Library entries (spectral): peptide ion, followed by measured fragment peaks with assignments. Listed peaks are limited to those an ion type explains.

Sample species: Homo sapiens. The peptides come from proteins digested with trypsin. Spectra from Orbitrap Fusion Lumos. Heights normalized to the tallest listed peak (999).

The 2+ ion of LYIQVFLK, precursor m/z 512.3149
120.080/358 [F immonium]
136.075/999 [Y immonium]
147.112/206 [y1]
242.150/237 [int IQ]
249.160/997 [a2]
277.156/245 [b2]
407.266/231 [y3]
506.333/187 [y4]
617.372/165 [b5]
634.393/282 [y5]
747.477/900 [y6]
910.542/387 [y7]
Chance of being right: 99%

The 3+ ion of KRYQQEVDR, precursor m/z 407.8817
136.076/225 [Y immonium]
175.119/999 [y1]
268.176/293 [b2-NH3]
290.144/369 [y2]
389.215/338 [y3]
518.253/336 [y4]
Chance of being right: 99%

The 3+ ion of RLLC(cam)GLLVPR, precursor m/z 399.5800
112.086/39 [R-NH3 immonium]
133.042/87 [C(cam) immonium]
143.117/183 [int GL-CO]
158.092/53 [y1-NH3]
171.112/208 [int GL]
175.118/391 [y1]
186.122/62 [y3++]
197.130/35 [int VP]
255.144/299 [y2-NH3]
270.191/154 [b2]
272.171/514 [y2]
355.279/92 [a3]
371.240/448 [y3]
383.276/275 [b3]
484.324/999 [y4]
543.308/55 [b4]
572.333/294 [a5]
597.402/67 [y5]
600.328/810 [b5]
654.429/116 [y6]
685.416/271 [a6]
713.411/257 [b6]
798.505/66 [a7]
826.493/62 [b7]
Chance of being right: 99%